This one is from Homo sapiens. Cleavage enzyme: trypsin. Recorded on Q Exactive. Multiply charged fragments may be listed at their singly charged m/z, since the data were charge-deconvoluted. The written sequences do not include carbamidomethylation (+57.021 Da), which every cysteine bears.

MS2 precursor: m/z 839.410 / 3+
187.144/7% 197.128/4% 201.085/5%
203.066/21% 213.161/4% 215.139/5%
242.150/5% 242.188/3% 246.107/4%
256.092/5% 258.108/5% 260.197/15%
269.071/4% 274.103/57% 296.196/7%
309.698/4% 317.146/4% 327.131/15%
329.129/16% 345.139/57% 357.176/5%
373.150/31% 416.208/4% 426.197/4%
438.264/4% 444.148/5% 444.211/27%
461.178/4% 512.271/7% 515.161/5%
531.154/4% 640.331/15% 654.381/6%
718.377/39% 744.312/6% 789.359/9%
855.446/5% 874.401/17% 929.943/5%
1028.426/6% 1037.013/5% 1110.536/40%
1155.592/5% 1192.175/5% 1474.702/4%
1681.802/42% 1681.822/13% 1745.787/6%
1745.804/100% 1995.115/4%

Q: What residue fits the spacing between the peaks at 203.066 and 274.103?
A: Difference 71.037, in line with alanine (A) (residue mass 71.037).

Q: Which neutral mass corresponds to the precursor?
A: It is 2515.208 Da, since (m/z − 1.00728) × 3 gives that value.

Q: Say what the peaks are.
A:
187.144 internal-LT-CO
197.128 internal-PV
203.066 b2
213.161 internal-VL
215.139 internal-LT
242.150 internal-AAV
242.188 y2-H2O
246.107 a3
256.092 b3-H2O
258.108 internal-DAA
260.197 y2
274.103 b3
317.146 a4
327.131 b4-H2O
329.129 internal-PAC
345.139 b4
357.176 internal-DAAV
426.197 b5-H2O
444.211 b5
640.331 b7-H2O
654.381 y6-CH4SO
718.377 y6
789.359 y13^2
855.446 y7
929.943 y16^2
1037.013 y18^2
1155.592 y10
1681.802 y15-CH4SO
1745.804 y15

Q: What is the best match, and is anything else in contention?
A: SDAAVLTIPACDFQATHPVM[Oxidation]DLK [firm, 99%]